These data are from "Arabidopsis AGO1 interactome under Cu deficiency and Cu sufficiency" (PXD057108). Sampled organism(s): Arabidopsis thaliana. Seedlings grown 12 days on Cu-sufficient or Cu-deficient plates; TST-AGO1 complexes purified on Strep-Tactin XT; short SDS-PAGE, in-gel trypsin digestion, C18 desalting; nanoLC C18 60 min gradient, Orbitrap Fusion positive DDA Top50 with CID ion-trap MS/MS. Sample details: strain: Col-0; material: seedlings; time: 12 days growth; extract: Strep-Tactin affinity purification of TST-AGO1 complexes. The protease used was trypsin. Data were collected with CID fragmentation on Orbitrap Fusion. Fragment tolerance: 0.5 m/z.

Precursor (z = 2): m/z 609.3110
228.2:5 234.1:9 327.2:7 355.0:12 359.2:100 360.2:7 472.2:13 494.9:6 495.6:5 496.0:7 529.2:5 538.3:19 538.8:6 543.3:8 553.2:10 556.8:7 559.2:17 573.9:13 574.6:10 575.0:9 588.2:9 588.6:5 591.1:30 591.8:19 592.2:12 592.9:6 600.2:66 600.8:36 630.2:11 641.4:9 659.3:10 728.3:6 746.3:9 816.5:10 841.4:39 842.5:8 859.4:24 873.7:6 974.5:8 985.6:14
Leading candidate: AATTGGEASIPSR [confident]
Modifications: none; Theoretical neutral mass: 1216.6048 Da; Precursor mass error: +2.2 ppm; Intensity explained: 62%; Bonds covered: 8 of 12; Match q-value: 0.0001
Annotation: 359.2 -> y3 +PSR, 472.2 -> y4 +I, 559.2 -> y5 +S, 630.2 -> y6 +A, 816.5 -> y8 +GE, 974.5 -> y10 +TG, 538.3 -> y11^2 +T, 573.9 -> y12^2 +A, 588.2 -> b7, 659.3 -> b8 +A, 746.3 -> b9 +S, 859.4 -> b10 +I, 529.2 -> y11-H2O^2, 327.2 -> b4-H2O, 728.3 -> b9-H2O, 841.4 -> b10-H2O, 600.2 -> precursor-H2O^2, 360.2 -> y3 isotope, 842.5 -> b10-H2O isotope